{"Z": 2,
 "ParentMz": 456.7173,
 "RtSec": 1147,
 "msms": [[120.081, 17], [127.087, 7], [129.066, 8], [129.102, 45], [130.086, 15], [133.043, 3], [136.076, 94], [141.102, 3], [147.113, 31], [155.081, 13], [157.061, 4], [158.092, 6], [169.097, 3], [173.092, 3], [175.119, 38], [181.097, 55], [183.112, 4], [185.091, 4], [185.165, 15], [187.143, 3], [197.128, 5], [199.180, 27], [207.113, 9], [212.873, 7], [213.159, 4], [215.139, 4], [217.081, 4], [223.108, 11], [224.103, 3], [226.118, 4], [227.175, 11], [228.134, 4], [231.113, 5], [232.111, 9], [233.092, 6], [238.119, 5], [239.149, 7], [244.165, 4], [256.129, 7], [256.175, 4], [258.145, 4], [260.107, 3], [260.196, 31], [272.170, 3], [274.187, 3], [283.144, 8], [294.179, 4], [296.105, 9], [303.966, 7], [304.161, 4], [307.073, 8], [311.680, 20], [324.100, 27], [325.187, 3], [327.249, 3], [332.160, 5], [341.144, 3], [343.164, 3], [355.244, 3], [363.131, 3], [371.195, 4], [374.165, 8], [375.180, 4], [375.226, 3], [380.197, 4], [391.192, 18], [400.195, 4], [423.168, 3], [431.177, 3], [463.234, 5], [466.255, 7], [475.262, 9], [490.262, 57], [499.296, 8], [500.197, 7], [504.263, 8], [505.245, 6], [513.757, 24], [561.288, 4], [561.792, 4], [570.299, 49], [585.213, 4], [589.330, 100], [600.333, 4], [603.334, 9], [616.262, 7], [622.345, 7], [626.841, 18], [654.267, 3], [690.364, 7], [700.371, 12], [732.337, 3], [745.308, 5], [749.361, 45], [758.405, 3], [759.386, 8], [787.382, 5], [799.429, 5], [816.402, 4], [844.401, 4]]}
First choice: YC[+57.0215]VVSER
Posterior probability: 99%
Alternatives: none in contention
Formula: C38H61N11O13S; Intensity explained: 36%; Cleavages seen: 6 of 6; Source protein: Netrin-1 (NTN1, O95631); Species: Homo sapiens; Measured neutral mass: 911.420 Da
Fragment ions: 133.043 imm(C(cam)), 136.076 imm(Y), 158.092 y1-NH3, 175.119 y1, 296.105 a2, 304.161 y2, 324.100 b2, 374.165 y3-NH3, 375.180 y6²⁺, 391.192 y3, 423.168 b3, 490.262 y4, 589.330 y5, 732.337 y6-NH3, 749.361 y6

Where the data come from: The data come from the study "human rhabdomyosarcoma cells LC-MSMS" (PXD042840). The sample originates from Homo sapiens. Conditions of this sample: run type: blank. Digested with trypsin. Acquired on Q Exactive HF with HCD.